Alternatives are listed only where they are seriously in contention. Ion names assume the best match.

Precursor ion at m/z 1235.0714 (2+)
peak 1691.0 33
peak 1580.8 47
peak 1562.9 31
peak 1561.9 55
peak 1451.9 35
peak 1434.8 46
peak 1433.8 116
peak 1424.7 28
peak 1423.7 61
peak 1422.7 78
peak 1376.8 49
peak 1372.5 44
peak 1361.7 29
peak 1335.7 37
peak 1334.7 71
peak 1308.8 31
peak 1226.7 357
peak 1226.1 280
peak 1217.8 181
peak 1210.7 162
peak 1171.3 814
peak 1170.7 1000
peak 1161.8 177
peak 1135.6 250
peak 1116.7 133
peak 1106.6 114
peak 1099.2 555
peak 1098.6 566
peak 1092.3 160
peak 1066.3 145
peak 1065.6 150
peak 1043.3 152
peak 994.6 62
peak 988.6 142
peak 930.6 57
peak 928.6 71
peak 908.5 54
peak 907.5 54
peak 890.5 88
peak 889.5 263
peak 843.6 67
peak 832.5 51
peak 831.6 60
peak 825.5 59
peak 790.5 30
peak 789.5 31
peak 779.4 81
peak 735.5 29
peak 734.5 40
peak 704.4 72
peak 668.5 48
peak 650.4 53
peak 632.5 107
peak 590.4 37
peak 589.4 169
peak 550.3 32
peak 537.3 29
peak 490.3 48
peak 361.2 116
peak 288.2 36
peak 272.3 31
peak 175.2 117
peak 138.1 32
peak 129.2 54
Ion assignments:
175.2 → y1
361.2 → y3
490.3 → y4
589.4 → y5
704.4 → y6
889.5 → y8
988.6 → y9
1135.6 → y10
1376.8 → y12
1433.8 → y13
1561.9 → y14
1691.0 → y15
1171.3 → y18++
537.3 → b2
650.4 → b3
779.4 → b4
908.5 → b5
1334.7 → b9
1580.8 → b11
1065.6 → a7
632.5 → y11++ or b3-H2O
1226.1 → precursor-H2O++
590.4 → y5 M+1
1335.7 → b9 M+1
1434.8 → y13 M+1
Putative IDs:
#1 KC[Glutathione]LEEQGLKFVGQDVEGER (90%)
Monoisotopic mass: 2468.1312 Da
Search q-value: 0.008
Observed mass: 2468.128 Da
Stretches of unproven order: L8-K9, G12-Q13, G17-E18

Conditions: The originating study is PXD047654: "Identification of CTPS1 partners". The sample analysed here came from Homo sapiens. Recorded for this sample: strain: HEK293T; material: cells; extract: GFP-Trap immunoprecipitate, on-bead tryptic digest. Proteolysis was carried out with trypsin. MS2 spectra: HCD, acquired on Orbitrap Fusion. The fragment scans are low resolution (about ±0.5 m/z).